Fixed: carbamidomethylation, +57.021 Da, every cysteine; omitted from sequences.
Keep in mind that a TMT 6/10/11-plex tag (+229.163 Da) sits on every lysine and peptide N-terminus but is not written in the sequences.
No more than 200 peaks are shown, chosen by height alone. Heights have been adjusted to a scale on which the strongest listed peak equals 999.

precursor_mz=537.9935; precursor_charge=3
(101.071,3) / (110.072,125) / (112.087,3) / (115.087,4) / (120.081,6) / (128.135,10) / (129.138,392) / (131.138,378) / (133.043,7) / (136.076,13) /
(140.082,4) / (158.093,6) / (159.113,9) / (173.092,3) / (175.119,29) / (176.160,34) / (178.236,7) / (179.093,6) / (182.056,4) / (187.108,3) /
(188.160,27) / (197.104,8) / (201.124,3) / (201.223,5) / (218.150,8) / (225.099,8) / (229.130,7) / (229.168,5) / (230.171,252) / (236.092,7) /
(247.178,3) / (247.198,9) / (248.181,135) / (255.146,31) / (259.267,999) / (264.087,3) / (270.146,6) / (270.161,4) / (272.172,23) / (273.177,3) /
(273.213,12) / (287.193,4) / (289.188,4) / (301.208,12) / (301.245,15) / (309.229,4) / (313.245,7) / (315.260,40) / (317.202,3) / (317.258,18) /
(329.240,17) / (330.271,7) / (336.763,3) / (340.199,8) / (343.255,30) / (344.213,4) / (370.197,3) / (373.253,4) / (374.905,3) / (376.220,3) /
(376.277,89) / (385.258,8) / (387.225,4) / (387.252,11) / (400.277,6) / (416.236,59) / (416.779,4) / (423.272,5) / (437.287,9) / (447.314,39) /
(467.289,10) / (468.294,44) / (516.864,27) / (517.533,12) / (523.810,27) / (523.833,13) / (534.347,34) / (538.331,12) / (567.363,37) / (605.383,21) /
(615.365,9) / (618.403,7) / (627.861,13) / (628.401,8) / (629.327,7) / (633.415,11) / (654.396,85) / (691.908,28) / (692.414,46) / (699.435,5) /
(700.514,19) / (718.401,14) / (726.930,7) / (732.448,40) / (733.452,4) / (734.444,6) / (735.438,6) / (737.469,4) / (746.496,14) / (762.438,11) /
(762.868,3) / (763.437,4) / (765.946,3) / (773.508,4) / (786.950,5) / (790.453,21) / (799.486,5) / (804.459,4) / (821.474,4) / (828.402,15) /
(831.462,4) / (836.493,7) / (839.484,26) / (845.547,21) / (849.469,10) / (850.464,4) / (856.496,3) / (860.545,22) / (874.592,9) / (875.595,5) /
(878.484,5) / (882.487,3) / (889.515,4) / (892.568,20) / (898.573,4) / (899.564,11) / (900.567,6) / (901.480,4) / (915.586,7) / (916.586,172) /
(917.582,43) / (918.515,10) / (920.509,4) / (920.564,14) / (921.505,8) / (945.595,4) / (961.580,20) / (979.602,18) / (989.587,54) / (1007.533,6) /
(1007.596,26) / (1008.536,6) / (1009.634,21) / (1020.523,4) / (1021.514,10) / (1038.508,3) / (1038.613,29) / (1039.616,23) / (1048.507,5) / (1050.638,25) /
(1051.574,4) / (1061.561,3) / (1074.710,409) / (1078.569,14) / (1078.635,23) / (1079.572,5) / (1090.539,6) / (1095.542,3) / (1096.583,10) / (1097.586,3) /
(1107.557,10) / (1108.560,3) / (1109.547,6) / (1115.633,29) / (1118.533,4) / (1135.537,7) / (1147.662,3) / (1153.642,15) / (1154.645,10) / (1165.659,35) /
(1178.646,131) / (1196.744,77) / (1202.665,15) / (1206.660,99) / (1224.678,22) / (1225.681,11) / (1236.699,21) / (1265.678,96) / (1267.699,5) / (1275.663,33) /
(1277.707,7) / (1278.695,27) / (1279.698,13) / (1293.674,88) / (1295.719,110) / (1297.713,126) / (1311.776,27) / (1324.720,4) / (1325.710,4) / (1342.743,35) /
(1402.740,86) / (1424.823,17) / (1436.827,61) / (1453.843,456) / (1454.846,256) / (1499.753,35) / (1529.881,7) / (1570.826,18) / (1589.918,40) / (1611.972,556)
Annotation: y1 at 376.28; y2 at 447.31; y3 at 534.35; y4 at 605.38; y5 at 692.41; y6 at 839.48; y7 at 1196.74; y8 at 1311.78; b1 at 301.21; b2 at 416.24; b3^2 at 387.25; b4 at 920.56; b5 at 1007.60; b6 at 1078.64; b7 at 1165.66; b8 at 1236.70; y6-H2O at 821.47; b5-H2O at 989.59; b7-H2O at 1147.66; a1 at 273.21; a4 at 892.57; a5 at 979.60; a6 at 1050.64; precursor at 1611.97; Imm-F at 120.08; cleaved tag at 230.17; tag reporter at 128.14; tag reporter at 129.14; tag reporter at 131.14
Best hit: AN[Deamidated]KFSASAK
Confidence: 90%
PTMs: deamidation on N2
Molecular formula: C64[13C]12H125N14[15N]3O20
Calculated mass: 1610.9600 Da
Precursor mass error: -0.8 ppm
Backbone bonds with an ion: 8 of 8
Precursor neutral mass: 1610.959 Da

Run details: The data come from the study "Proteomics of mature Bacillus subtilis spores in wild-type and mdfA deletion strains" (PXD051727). This sample is of Bacillus subtilis PY79 origin. The protease used was trypsin. Tandem mass spectra were obtained on Orbitrap Fusion.